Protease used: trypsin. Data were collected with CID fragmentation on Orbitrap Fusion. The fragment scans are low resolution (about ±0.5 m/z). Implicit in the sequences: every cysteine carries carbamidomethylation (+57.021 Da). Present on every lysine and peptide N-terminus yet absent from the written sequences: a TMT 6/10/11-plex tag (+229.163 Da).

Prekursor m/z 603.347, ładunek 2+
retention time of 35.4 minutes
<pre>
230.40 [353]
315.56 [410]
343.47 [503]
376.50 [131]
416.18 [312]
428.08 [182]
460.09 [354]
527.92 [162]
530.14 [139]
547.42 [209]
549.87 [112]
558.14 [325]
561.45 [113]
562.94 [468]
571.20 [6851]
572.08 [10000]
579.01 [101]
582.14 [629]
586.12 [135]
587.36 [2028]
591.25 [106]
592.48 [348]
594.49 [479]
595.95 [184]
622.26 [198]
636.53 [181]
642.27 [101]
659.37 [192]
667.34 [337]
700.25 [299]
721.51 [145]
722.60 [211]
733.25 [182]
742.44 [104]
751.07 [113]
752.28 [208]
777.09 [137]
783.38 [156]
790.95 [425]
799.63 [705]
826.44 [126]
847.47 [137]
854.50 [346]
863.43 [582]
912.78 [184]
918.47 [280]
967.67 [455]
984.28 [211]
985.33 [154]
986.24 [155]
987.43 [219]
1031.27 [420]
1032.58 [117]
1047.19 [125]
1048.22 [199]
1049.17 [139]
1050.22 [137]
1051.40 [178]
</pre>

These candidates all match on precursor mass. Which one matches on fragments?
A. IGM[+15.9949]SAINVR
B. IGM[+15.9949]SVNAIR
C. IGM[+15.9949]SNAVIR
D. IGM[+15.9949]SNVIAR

B, that is, IGM[+15.9949]SVNAIR. b and y ions that find a matching peak: 6 for A, 9 for B, 7 for C and 7 for D.

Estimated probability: 99%
Assigned peaks:
b1 343.47
b3 547.42
y5 572.08
precursor-H2O²⁺ 594.49
y8 863.43
b7 918.47